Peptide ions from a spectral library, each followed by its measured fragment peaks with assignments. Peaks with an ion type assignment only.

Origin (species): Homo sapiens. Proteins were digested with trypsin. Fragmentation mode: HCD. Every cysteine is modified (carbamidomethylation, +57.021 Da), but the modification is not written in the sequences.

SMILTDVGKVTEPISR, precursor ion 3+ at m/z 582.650
102.06[273] imm E
158.09[159] y1-17
175.12[566] y1
191.08[999] a2
219.08[737] b2
312.16[161] internal-LTD-18
330.17[188] internal-LTD
332.16[171] b3
472.29[809] y4
493.79[136] y9^2
601.33[208] y5
651.36[271] y12^2
702.38[817] y6
707.89[135] y13^2
801.45[778] y7
986.56[555] y9
Confidence in the match: probable, 90%

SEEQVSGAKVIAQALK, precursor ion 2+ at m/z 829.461
129.07[49] internal-GA
129.10[219] y1-18
130.09[92] y1-17
147.11[232] y1
189.09[189] a2
200.10[58] internal-AQ
217.08[371] b2
240.10[151] internal-EQ-18
258.11[291] internal-EQ
260.20[158] y2
313.19[50] internal-IAQ
328.11[49] b3-18
331.24[169] y3
346.12[267] b3
384.22[49] internal-IAQA
442.26[53] y4-17
446.19[52] a4
456.17[100] b4-18
459.29[99] y4
474.18[459] b4
530.33[221] y5
543.34[115] y11^2
545.26[79] a5
555.24[52] b5-18
556.23[55] b5-17
573.25[180] b5
592.87[101] y12^2
643.41[162] y6
647.90[70] y13-18^2
648.39[114] y13-17^2
656.90[106] y13^2
657.40[117] y13^2+i
660.28[60] b6
664.35[49] b13^2
699.86[73] b14^2
712.42[46] y14-18^2
712.92[51] y14-18^2+i
721.42[257] y14^2
742.48[183] y7
788.34[70] b8
820.46[94] precursor-18^2
820.95[127] precursor-17^2
870.58[171] y8
941.62[88] y9
998.64[334] y10
1015.51[113] b10
1085.67[999] y11
1128.59[105] b11
1184.74[311] y12
1199.63[95] b12
1398.72[67] b14
Confidence in the match: confident, 99%

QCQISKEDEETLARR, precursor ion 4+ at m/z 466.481
101.07[373] a1
102.06[525] imm E
112.09[187] imm R-17
133.04[106] imm C(cam)
158.09[87] y1-17
175.12[925] y1
272.07[296] b2-17
289.10[231] b2
308.70[440] y5^2
373.22[316] y6^2
385.23[286] y3-17
399.14[306] b3-18
400.13[234] b3-17
428.73[185] y7-18^2
437.74[593] y7^2
445.23[118] y11^3
495.25[717] y8^2
498.32[101] y4-17
512.23[102] b4-18
550.77[405] y9-18^2
559.78[999] y9^2
599.36[94] y5-17
623.82[445] y10^2
667.34[660] y11^2
723.88[111] y12^2
Confidence in the match: confident, 99%

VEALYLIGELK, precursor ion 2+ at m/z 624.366
102.06[121] imm E
129.10[320] y1-18
130.09[154] y1-17
136.08[799] imm Y
147.11[279] y1
157.13[144] internal-AL-28
185.13[106] internal-AL
201.09[116] internal-EA
201.12[922] a2
229.12[999] b2
249.16[128] internal-LY-28
260.20[254] y2
277.15[224] internal-LY
300.16[713] b3
348.19[266] internal-ALY
385.25[73] a4
389.24[67] y3
390.24[80] internal-LYL
413.24[135] b4
446.26[377] y4
461.28[112] internal-ALYL
548.30[66] a5
559.34[315] y5
576.30[65] b5
672.43[244] y6
835.50[321] y7
948.58[73] y8
1019.62[124] y9
Confidence in the match: confident, 99%